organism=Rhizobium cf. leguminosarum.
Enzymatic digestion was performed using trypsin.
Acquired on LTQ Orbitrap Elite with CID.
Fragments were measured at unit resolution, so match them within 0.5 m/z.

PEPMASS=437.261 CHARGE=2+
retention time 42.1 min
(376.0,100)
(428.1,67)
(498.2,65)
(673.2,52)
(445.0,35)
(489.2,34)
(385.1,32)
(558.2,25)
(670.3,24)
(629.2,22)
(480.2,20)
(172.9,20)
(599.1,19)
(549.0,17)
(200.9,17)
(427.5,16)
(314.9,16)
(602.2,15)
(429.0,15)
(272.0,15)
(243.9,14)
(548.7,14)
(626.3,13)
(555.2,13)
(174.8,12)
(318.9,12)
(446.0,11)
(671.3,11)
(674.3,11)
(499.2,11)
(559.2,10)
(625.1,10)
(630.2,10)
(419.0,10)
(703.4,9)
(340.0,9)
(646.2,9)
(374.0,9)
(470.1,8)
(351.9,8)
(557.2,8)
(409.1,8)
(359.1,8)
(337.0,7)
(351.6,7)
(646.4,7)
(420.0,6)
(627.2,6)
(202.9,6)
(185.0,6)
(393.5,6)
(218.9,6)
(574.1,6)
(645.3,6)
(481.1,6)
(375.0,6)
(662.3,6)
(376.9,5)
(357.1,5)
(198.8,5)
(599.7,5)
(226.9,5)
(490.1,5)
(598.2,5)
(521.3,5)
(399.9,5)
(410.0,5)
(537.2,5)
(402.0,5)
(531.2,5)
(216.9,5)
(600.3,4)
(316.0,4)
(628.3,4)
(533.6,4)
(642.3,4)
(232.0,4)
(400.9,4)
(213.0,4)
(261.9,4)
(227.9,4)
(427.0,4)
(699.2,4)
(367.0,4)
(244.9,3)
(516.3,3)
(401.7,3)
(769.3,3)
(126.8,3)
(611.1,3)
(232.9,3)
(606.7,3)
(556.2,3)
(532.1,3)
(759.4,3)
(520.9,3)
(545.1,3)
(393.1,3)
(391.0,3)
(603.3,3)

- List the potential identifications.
  * SIALLGSGR, 0.99

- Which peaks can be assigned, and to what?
  174.8	y1
200.9	b2
232.0	y2
243.9	a3
272.0	b3
318.9	y3
376.0	y4
376.9	y4 13C
385.1	b4
428.1	prec-18^2
480.2	b5-18
481.1	b5-18 13C
489.2	y5
490.1	y5 13C
498.2	b5
499.2	b5 13C
537.2	b6-18
555.2	b6
556.2	b6 13C
602.2	y6
603.3	y6 13C
642.3	b7
673.2	y7
674.3	y7 13C
699.2	b8
769.3	y8-17